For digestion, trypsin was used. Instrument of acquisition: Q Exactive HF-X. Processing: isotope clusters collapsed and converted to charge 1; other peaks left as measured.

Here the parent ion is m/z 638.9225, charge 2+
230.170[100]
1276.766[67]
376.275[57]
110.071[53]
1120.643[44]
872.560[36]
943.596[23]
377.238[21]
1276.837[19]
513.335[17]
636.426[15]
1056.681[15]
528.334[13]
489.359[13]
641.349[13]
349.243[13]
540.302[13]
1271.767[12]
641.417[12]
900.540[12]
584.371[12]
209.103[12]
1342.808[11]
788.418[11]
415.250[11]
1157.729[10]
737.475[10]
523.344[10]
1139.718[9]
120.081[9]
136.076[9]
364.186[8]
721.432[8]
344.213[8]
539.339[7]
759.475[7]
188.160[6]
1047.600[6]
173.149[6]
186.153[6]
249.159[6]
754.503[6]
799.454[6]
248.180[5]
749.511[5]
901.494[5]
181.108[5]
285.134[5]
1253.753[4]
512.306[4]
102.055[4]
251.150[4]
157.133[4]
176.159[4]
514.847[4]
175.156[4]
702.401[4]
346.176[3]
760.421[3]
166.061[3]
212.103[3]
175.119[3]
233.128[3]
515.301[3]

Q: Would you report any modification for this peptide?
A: Yes. Modification entry: a TMT 6/10/11-plex tag on the N-terminus and a TMT 6/10/11-plex tag on K7.

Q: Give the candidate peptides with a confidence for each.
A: [+229.1629]-NALLLFK[+229.1629] - 0.98

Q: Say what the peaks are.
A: 120.081 [imm. F]; 230.170 [tag ion]; 344.213 [b1]; 376.275 [y1]; 415.250 [b2]; 523.344 [y2]; 528.334 [b3]; 636.426 [y3]; 641.417 [b4]; 737.475 [b5-NH3]; 749.511 [y4]; 754.503 [b5]; 1276.837 [prec]

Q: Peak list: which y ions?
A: y1, y2, y3 and y4.

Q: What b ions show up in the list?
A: b1, b2, b3, b4 and b5.

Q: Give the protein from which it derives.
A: FHF complex subunit HOOK-interacting protein 1A (FHIP1A, Q05DH4), residues 623 to 629.